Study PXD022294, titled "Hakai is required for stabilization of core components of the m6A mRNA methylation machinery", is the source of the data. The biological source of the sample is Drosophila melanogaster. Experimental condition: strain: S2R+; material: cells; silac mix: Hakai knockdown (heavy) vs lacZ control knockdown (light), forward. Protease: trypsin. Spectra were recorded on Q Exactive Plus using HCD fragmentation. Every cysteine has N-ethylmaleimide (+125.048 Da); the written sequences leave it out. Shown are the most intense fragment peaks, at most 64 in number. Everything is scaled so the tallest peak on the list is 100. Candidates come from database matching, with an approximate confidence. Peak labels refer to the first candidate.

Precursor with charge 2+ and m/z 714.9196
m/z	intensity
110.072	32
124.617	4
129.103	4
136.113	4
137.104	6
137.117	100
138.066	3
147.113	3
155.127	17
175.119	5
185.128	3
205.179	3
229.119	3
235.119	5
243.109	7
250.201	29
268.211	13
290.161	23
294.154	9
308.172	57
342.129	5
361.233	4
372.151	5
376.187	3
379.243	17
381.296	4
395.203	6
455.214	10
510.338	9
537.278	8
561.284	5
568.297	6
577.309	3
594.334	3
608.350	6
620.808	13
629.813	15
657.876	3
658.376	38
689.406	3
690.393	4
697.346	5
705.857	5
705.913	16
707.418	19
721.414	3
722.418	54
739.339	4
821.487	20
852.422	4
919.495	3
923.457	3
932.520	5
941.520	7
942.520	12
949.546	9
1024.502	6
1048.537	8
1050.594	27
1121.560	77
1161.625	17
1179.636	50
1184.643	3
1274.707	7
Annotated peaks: 155.127 y1+ +K[Label:13C(6)15N(2)], 268.211 y2+ +I, 381.296 y3+ +I, 510.338 y4+ +E, 722.418 y6+ +PD, 821.487 y7+ +V, 949.546 y8+ +Q, 1050.594 y9+ +T, 1179.636 y10+ +E, 658.376 y11++ +K[Label:13C(6)15N(2)], 250.201 b2+ +IK[Label:13C(6)15N(2)], 379.243 b3+ +E, 608.350 b5+ +TQ, 707.418 b6+ +V, 919.495 b8+ +PD, 1048.537 b9+ +E, 1161.625 b10+ +I, 1274.707 b11+ +I, 137.117 y1-H2O+, 932.520 y8-NH3+, 361.233 b3-H2O+, 689.406 b6-H2O+, 690.393 b6-NH3+, 705.913 precursor-H2O++, 342.129 internal-PDE, 455.214 internal-PDEI, 568.297 internal-PDEII
Potential peptides:
1. IK[Label:13C(6)15N(2)]ETQVPDEIIK[Label:13C(6)15N(2)] (confidence 99%)
Mods: a heavy SILAC label on K2 and a heavy SILAC label on K12; Calculated monoisotopic mass: 1427.8206 Da; Explained intensity: 58%; Bonds covered: 10 of 11; From protein: Nuclear pore complex protein Nup58 (Nup58, Q9VDV3); Organism: Drosophila melanogaster; Residues the ladder does not order: P7-D8